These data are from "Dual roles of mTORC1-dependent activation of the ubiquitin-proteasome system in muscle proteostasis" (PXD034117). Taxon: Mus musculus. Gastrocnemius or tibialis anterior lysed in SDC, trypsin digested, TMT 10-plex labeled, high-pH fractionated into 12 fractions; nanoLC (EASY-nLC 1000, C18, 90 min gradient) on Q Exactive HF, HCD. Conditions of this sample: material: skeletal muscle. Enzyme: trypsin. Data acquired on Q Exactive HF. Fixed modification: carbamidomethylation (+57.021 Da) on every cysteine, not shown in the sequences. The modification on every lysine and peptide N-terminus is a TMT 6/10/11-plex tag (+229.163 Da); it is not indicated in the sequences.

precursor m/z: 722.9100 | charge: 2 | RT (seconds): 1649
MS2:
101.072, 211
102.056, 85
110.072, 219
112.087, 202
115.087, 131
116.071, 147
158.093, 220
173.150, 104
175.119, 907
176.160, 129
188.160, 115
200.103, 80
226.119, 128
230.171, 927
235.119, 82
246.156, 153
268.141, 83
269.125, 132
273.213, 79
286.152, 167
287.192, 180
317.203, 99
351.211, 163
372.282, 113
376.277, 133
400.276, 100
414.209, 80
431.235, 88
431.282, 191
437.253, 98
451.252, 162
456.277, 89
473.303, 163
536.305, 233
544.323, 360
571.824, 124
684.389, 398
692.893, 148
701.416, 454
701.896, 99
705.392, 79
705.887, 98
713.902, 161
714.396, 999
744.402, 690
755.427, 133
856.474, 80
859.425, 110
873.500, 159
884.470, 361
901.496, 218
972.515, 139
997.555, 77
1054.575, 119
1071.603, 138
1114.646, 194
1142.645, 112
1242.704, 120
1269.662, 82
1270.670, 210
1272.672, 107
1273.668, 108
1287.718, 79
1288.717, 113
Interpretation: SRLDAELGAQR (99%)
Calculated mass: 1443.7997 Da
Error: +4.0 ppm
Cleavages seen: 9 of 10
Source protein: Synemin (Synm, Q70IV5)
Protein positions: 107-117
Observed mass: 1443.805 Da
Order taken from the database: A5-E6
Fragment assignments: 101.072 -> Imm-Q, 102.056 -> Imm-E, 112.087 -> Imm-R-NH3, 158.093 -> y1-NH3+, 175.119 -> y1+, 200.103 -> internal AQ, 230.171 -> whole tag, 286.152 -> y2-NH3+, 317.203 -> b1+, 414.209 -> y4-NH3+, 431.235 -> y4+, 451.252 -> b6++, 456.277 -> b2-NH3+, 473.303 -> b2+, 536.305 -> b8++, 544.323 -> y5+, 571.824 -> b9++, 684.389 -> b4-NH3+, 701.416 -> b4+, 713.902 -> parent-H2O++, 714.396 -> parent-NH3++, 744.402 -> y7+, 755.427 -> b5-NH3+, 859.425 -> y8+, 873.500 -> a6+, 884.470 -> b6-NH3+, 901.496 -> b6+, 972.515 -> y9+, 997.555 -> b7-NH3+, 1054.575 -> b8-NH3+, 1071.603 -> b8+, 1114.646 -> a9+, 1142.645 -> b9+